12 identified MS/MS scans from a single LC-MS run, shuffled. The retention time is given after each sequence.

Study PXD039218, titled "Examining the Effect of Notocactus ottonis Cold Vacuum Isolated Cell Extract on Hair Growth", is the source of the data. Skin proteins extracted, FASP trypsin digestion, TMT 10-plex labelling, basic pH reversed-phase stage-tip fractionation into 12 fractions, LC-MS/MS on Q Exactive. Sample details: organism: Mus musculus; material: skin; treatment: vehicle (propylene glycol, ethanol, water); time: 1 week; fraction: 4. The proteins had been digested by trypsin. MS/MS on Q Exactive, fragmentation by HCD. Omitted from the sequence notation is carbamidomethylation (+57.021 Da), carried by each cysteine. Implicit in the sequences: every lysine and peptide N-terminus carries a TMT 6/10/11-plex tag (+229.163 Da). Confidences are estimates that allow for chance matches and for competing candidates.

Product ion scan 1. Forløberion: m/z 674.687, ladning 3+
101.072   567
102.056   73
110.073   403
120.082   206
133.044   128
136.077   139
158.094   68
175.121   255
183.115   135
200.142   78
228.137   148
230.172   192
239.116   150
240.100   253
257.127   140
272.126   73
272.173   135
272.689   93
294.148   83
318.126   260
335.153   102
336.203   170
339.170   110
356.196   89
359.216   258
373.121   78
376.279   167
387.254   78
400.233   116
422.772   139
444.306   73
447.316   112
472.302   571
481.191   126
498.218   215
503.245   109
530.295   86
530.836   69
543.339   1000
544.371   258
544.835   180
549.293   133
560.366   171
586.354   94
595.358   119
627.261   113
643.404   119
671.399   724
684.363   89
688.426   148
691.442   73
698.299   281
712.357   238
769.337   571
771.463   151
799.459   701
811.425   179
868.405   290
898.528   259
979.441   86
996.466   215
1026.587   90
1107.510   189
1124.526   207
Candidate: ELAQQVQQVAAEYCR
Confidence in the match: 99%
Alternatives: n/a
Peak assignments: 101.072 (immonium Q) | 102.056 (immonium E) | 133.044 (immonium C(cam)) | 136.077 (immonium Y) | 158.094 (y1-17) | 175.121 (y1) | 200.142 (internal-QV-28) | 228.137 (internal-QV) | 230.172 (tag ion) | 257.127 (internal-QQ) | 272.126 (internal-AAE) | 318.126 (y2-17) | 335.153 (y2) | 356.196 (internal-QQV) | 359.216 (b1) | 444.306 (a2) | 472.302 (b2) | 481.191 (y3-17) | 498.218 (y3) | 543.339 (b3) | 627.261 (y4) | 643.404 (a4) | 671.399 (b4) | 698.299 (y5) | 769.337 (y6) | 771.463 (a5) | 799.459 (b5) | 868.405 (y7) | 898.528 (b6) | 979.441 (y8-17) | 996.466 (y8) | 1026.587 (b7) | 1124.526 (y9)
tR = 73.0 min

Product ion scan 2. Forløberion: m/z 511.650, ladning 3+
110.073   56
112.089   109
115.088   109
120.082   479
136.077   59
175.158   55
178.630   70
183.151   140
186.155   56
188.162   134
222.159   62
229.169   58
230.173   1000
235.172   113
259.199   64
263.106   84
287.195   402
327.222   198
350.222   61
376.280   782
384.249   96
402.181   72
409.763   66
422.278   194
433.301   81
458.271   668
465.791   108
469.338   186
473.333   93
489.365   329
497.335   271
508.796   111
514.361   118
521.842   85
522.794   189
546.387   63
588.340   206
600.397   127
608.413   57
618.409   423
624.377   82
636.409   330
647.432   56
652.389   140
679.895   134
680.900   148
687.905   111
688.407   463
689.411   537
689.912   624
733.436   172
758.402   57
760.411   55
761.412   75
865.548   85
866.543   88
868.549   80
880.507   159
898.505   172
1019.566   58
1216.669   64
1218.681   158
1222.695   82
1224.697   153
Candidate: GPIRFDEIK
Confidence in the match: 99%
Alternatives: n/a
Peak assignments: 112.089 (immonium R-17) | 120.082 (immonium F) | 230.173 (tag ion) | 259.199 (a1) | 263.106 (internal-FD) | 287.195 (b1) | 327.222 (b4(2+)) | 376.280 (y1) | 384.249 (b2) | 458.271 (b6(2+)) | 469.338 (a3) | 489.365 (y2) | 497.335 (b3) | 522.794 (b7(2+)) | 600.397 (y3-18) | 618.409 (y3) | 636.409 (b4-17) | 733.436 (y4) | 880.507 (y5) | 898.505 (b6-17)
tR = 51.1 min

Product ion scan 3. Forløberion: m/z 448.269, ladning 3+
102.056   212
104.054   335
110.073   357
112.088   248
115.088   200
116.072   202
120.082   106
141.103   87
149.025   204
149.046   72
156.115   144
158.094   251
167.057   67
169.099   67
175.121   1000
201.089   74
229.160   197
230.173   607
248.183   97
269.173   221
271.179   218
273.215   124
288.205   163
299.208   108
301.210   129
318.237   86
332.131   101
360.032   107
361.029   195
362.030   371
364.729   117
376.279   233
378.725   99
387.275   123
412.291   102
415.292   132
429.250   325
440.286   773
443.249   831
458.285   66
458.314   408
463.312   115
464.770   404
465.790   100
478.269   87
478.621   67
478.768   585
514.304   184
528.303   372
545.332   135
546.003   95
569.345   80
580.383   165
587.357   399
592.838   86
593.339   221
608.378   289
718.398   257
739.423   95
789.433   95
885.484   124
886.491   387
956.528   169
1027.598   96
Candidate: ARPAMEAVIR
Confidence in the match: 99%
Alternatives: n/a
Peak assignments: 102.056 (immonium E) | 104.054 (immonium M) | 112.088 (immonium R-17) | 141.103 (internal-PA-28) | 158.094 (y1-17) | 169.099 (internal-PA) | 175.121 (y1) | 201.089 (internal-EA) | 229.160 (b2(2+)) | 230.173 (tag ion) | 269.173 (b3-17(2+)) | 271.179 (y2-17) | 273.215 (a1) | 288.205 (y2) | 301.210 (b1) | 332.131 (internal-AME) | 378.725 (b5(2+)) | 387.275 (y3) | 440.286 (b2-17) | 443.249 (b6(2+)) | 458.314 (y4) | 478.768 (b7(2+)) | 528.303 (b8(2+)) | 569.345 (y5-18) | 587.357 (y5) | 608.378 (b4-17) | 718.398 (y6) | 739.423 (b5-17) | 789.433 (y7) | 885.484 (b6) | 886.491 (y8) | 956.528 (b7)
tR = 27.7 min

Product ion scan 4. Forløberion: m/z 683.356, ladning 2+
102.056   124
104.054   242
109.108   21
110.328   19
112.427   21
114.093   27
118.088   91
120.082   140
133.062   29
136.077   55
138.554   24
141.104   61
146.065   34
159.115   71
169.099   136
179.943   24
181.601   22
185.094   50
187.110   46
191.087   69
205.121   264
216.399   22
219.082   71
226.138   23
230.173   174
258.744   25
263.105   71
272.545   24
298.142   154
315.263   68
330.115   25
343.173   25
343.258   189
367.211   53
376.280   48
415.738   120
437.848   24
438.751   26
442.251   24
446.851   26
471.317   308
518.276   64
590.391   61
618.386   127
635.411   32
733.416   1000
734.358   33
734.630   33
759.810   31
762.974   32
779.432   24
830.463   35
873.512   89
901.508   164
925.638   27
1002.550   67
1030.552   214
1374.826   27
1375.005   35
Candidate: IQFDPAEMSV
Confidence in the match: 99%
Alternatives: n/a
Peak assignments: 102.056 (immonium E) | 104.054 (immonium M) | 118.088 (y1) | 120.082 (immonium F) | 141.104 (internal-PA-28) | 169.099 (internal-PA) | 187.110 (y2-18) | 191.087 (internal-MS-28) | 205.121 (y2) | 219.082 (internal-MS) | 230.173 (tag ion) | 263.105 (internal-FD) | 298.142 (internal-PAE) | 315.263 (a1) | 343.258 (b1) | 471.317 (b2) | 590.391 (a3) | 618.386 (b3) | 733.416 (b4) | 830.463 (b5) | 873.512 (a6) | 901.508 (b6) | 1002.550 (a7) | 1030.552 (b7)
tR = 98.8 min

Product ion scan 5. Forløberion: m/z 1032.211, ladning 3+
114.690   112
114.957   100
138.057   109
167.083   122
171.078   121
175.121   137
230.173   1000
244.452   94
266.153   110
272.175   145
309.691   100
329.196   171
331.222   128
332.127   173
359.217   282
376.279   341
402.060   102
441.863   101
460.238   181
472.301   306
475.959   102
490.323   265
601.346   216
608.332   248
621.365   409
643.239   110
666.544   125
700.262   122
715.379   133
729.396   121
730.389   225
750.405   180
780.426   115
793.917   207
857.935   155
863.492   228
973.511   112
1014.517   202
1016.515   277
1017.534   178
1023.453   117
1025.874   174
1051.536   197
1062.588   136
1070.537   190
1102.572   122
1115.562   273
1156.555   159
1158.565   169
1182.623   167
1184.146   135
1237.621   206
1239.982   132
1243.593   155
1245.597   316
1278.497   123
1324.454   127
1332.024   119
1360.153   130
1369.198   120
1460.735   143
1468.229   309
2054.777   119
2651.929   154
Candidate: ELEEISERLEEAGGATSAQVEM[+15.9949]NK
Confidence in the match: 90%
Alternatives: n/a
Peak assignments: 230.173 (tag ion) | 331.222 (a1) | 359.217 (b1) | 376.279 (y1) | 472.301 (b2) | 490.323 (y2) | 601.346 (b3) | 608.332 (b8(2+)) | 729.396 (b10(2+)) | 730.389 (b4) | 793.917 (b11(2+)) | 1051.536 (b18(2+)) | 1115.562 (b19(2+)) | 1360.153 (b23(2+))
tR = 83.4 min

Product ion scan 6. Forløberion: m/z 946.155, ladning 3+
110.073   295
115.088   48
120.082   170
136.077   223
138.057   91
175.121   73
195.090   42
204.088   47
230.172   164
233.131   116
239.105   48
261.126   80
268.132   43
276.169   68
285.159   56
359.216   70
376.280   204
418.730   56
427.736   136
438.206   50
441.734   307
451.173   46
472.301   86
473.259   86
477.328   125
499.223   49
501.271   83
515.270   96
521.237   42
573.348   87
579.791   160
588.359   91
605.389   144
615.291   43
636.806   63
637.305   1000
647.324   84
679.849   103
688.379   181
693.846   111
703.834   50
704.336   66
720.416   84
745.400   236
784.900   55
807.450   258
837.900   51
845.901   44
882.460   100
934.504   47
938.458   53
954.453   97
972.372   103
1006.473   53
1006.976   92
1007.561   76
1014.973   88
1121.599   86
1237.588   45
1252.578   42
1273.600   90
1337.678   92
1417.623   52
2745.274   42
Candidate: ELTDGHFEDILSENSISDQTK
Confidence in the match: 99%
Alternatives: n/a
Peak assignments: 110.073 (immonium H) | 120.082 (immonium F) | 195.090 (internal-GH) | 230.172 (tag ion) | 359.216 (b1) | 376.280 (y1) | 441.734 (b6(2+)) | 472.301 (b2) | 477.328 (y2) | 515.270 (b7(2+)) | 573.348 (b3) | 579.791 (b8(2+)) | 588.359 (y3-17) | 605.389 (y3) | 637.305 (b9(2+)) | 688.379 (b4) | 693.846 (b10(2+)) | 720.416 (y4) | 745.400 (b5) | 784.900 (b12-18(2+)) | 807.450 (y5) | 882.460 (b6) | 1007.561 (y7) | 1273.600 (b9) | 1337.678 (y10)
tR = 78.4 min

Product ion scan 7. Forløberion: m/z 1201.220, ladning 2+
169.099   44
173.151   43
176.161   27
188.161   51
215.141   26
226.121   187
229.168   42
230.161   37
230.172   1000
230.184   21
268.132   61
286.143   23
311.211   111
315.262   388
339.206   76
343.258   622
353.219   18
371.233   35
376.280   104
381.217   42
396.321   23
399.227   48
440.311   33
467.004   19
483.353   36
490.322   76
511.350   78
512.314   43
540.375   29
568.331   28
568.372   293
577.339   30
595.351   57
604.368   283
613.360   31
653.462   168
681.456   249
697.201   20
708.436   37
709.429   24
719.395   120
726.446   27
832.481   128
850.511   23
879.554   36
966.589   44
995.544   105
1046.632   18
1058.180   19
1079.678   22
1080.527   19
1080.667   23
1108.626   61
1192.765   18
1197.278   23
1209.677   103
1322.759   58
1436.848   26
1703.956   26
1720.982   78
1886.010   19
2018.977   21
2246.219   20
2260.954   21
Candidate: LPAGLPTSLLTLYLDNNK
Confidence in the match: 99%
Alternatives: n/a
Peak assignments: 169.099 (internal-PA) | 215.141 (internal-LT) | 226.121 (internal-PAG) | 230.172 (tag ion) | 268.132 (internal-PTS-18) | 286.143 (internal-PTS) | 315.262 (a1) | 339.206 (internal-PAGL) | 343.258 (b1) | 376.280 (y1) | 399.227 (internal-LPTS) | 440.311 (b2) | 483.353 (a3) | 490.322 (y2) | 511.350 (b3) | 512.314 (internal-PTSLL) | 540.375 (a4) | 568.372 (b4) | 604.368 (y3) | 613.360 (internal-PTSLLT) | 653.462 (a5) | 681.456 (b5) | 709.429 (y10-18(2+)) | 719.395 (y4) | 832.481 (y5) | 879.554 (b7) | 966.589 (b8) | 995.544 (y6) | 1079.678 (b9) | 1108.626 (y7) | 1192.765 (b10) | 1209.677 (y8) | 1322.759 (y9) | 1703.956 (y13-17) | 1720.982 (y13)
tR = 122.2 min

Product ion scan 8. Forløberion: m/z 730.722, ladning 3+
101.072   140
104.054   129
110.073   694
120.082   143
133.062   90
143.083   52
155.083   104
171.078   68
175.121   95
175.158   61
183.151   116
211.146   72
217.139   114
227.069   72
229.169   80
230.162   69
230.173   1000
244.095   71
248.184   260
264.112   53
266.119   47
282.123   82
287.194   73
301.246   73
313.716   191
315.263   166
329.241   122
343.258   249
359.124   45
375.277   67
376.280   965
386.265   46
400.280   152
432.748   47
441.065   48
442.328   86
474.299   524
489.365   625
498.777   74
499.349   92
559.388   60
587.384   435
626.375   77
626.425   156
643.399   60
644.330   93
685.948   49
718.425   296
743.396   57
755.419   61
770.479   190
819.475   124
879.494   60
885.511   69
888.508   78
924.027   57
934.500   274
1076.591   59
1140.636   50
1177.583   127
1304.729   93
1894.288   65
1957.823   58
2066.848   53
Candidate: IMIMTDQDQDGSHIK
Confidence in the match: 99%
Alternatives: n/a
Peak assignments: 101.072 (immonium Q) | 104.054 (immonium M) | 110.073 (immonium H) | 230.173 (tag ion) | 244.095 (internal-DQ) | 264.112 (internal-GSH-18) | 282.123 (internal-GSH) | 313.716 (y3(2+)) | 315.263 (a1) | 343.258 (b1) | 359.124 (internal-DQD) | 376.280 (y1) | 474.299 (b2) | 489.365 (y2) | 498.777 (y7-17(2+)) | 559.388 (a3) | 587.384 (b3) | 626.425 (y3) | 718.425 (b4) | 770.479 (y5) | 819.475 (b5) | 885.511 (y6) | 934.500 (b6) | 1177.583 (b8)
tR = 55.1 min

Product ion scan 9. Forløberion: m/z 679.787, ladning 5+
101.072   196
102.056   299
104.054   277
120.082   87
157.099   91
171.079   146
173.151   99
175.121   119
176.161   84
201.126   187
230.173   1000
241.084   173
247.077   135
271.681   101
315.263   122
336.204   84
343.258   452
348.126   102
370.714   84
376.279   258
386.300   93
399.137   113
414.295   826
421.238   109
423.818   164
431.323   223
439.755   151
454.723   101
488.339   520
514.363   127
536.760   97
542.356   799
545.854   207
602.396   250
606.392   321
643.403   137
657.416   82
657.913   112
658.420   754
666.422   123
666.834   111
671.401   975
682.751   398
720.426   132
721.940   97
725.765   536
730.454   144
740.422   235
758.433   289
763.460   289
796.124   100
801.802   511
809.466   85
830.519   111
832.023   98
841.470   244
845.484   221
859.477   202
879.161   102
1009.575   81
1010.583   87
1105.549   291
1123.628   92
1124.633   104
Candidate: LAQESTM[+15.9949]DVENDKQQLDEKLK
Confidence in the match: 90%
Alternatives: n/a
Peak assignments: 101.072 (immonium Q) | 102.056 (immonium E) | 104.054 (immonium M) | 230.173 (tag ion) | 315.263 (a1) | 343.258 (b1) | 376.279 (y1) | 386.300 (a2) | 414.295 (b2) | 423.818 (y3(2+)) | 488.339 (y4(2+)) | 514.363 (a3) | 542.356 (b3) | 545.854 (y5(2+)) | 602.396 (y6(2+)) | 606.392 (y9(3+)) | 643.403 (a4) | 657.416 (y7-18(2+)) | 657.913 (y7-17(2+)) | 666.422 (y7(2+)) | 671.401 (b4) | 682.751 (y11(3+)) | 721.940 (y8-17(2+)) | 725.765 (y12(3+)) | 730.454 (y8(2+)) | 740.422 (b5-18) | 758.433 (b5) | 841.470 (b6-18) | 859.477 (b6)
tR = 71.9 min

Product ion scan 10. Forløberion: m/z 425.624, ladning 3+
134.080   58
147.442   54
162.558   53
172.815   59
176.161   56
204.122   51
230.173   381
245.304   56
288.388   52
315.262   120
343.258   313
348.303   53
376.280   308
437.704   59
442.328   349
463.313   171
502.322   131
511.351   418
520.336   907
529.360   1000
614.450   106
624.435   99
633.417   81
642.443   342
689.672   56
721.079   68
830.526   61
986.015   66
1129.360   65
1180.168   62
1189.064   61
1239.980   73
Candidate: LVSLIGSK
Confidence in the match: 99%
Alternatives: n/a
Peak assignments: 230.173 (tag ion) | 315.262 (a1) | 343.258 (b1) | 376.280 (y1) | 442.328 (b2) | 463.313 (y2) | 502.322 (y3-18) | 511.351 (b3-18) | 520.336 (y3) | 529.360 (b3) | 614.450 (a4) | 624.435 (b4-18) | 633.417 (y4) | 642.443 (b4)
tR = 70.6 min

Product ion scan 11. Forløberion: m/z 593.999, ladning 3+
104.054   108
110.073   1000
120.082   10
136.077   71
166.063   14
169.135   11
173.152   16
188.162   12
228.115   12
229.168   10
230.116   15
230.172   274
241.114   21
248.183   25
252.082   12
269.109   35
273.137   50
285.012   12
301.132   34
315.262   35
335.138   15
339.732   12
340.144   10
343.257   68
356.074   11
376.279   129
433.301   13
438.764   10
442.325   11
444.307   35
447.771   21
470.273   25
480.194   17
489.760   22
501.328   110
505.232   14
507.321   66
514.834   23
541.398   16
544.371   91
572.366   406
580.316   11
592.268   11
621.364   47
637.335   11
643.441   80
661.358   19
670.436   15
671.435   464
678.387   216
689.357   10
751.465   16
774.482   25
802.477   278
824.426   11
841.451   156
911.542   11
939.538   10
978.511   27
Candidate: LTGAVMHYGNMK
Confidence in the match: 99%
Alternatives: n/a
Peak assignments: 104.054 (immonium M) | 110.073 (immonium H) | 136.077 (immonium Y) | 230.116 (internal-TGA) | 230.172 (tag ion) | 241.114 (internal-MH-28) | 269.109 (internal-MH) | 273.137 (internal-HY-28) | 301.132 (internal-HY) | 315.262 (a1) | 335.138 (internal-YGN) | 343.257 (b1) | 376.279 (y1) | 444.307 (b2) | 470.273 (b7(2+)) | 489.760 (y6(2+)) | 501.328 (b3) | 507.321 (y2) | 544.371 (a4) | 572.366 (b4) | 580.316 (b9(2+)) | 621.364 (y3) | 637.335 (b10(2+)) | 643.441 (a5) | 661.358 (y4-17) | 671.435 (b5) | 678.387 (y4) | 774.482 (a6) | 802.477 (b6) | 824.426 (y5-17) | 841.451 (y5) | 911.542 (a7) | 939.538 (b7) | 978.511 (y6)
tR = 47.4 min

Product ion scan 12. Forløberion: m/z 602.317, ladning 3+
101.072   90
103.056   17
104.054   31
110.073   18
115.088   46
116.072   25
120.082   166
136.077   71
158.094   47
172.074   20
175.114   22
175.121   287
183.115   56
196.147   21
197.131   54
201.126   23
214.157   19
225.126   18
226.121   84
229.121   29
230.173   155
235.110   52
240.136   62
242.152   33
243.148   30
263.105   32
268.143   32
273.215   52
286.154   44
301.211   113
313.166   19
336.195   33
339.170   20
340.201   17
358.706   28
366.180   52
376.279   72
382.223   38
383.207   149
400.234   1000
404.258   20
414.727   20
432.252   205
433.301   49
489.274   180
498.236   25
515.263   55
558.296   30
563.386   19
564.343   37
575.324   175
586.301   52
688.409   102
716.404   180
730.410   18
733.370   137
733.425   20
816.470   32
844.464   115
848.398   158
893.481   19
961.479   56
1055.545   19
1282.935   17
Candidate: AMGNLQIDFADPQR
Confidence in the match: 99%
Alternatives: n/a
Peak assignments: 101.072 (immonium Q) | 104.054 (immonium M) | 120.082 (immonium F) | 158.094 (y1-17) | 172.074 (internal-GN) | 175.121 (y1) | 201.126 (internal-ID-28) | 214.157 (internal-LQ-28) | 226.121 (internal-PQ) | 229.121 (internal-ID) | 230.173 (tag ion) | 235.110 (internal-DF-28) | 242.152 (internal-LQ) | 263.105 (internal-DF) | 273.215 (a1) | 286.154 (y2-17) | 301.211 (b1) | 382.223 (y3-18) | 383.207 (y3-17) | 400.234 (y3) | 404.258 (a2) | 432.252 (b2) | 489.274 (b3) | 498.236 (y4-17) | 515.263 (y4) | 586.301 (y5) | 688.409 (a5) | 716.404 (b5) | 733.370 (y6) | 816.470 (a6) | 844.464 (b6) | 848.398 (y7) | 961.479 (y8) | 1055.545 (b8-17)
tR = 73.6 min